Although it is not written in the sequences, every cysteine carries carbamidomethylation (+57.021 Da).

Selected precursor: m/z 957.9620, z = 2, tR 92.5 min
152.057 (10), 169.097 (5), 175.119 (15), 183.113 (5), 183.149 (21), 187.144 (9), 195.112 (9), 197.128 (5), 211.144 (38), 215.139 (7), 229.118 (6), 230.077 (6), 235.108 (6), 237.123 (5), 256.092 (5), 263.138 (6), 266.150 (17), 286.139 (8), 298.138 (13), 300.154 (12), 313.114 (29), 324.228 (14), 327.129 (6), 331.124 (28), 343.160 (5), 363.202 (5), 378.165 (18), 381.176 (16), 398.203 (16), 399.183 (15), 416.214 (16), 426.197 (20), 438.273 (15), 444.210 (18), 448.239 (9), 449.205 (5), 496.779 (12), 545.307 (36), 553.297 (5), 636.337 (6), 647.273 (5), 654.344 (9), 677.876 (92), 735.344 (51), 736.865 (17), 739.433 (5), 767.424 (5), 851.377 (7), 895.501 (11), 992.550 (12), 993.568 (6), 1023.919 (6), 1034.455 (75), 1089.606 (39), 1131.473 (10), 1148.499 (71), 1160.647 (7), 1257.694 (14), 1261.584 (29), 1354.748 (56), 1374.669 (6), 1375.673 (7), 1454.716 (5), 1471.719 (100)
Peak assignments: y1 +R (175.119), y6 (735.344), y9 +PSD (1034.455), y10 +N (1148.499), y11 +I (1261.584), y12 +L (1374.669), y13 +P (1471.719), b3 +GGD (230.077), b4 +T (331.124), b5 +L (444.210), b7 +PL (654.344), b8 +I (767.424), y10-NH3 (1131.473), b4-H2O (313.114), b5-H2O (426.197), b7-H2O (636.337), a5 (416.214), a8 (739.433), LP-CO internal (183.149), TL-CO internal (187.144), TL-H2O internal (197.128), LP internal (211.144), TL internal (215.139), LPL internal (324.228), PLIN internal (438.273), y12 M+1 (1375.673)
Best match: GGDTLPLINPSDGTEICR
Reliability: 0.99
Not ruled out: none
PTMs: only the fixed ones
Formula: C79H131N23O30S
Monoisotopic mass: 1913.9153 Da
Error: -3.1 ppm
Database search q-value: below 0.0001
Taxon: Ruegeria pomeroyi
Likely interfering peptide: YVDLAPPAPPPGAPEGIVR/2 at m/z 958.51, with b2 (263.138), b3 (378.165), y9 (895.501), y10 (992.550), y11 (1089.606), y12 (1160.647), y13 (1257.694), y14 (1354.748)

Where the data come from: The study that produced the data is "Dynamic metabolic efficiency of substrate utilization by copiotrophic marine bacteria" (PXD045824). The study's record names Alteromonas macleodii and Ruegeria pomeroyi DSS-3. Recorded for this sample: strain: DSS-3; material: cells; medium: glucose + acetate. The proteins were cleaved with trypsin. For these measurements the instrument was Orbitrap Fusion.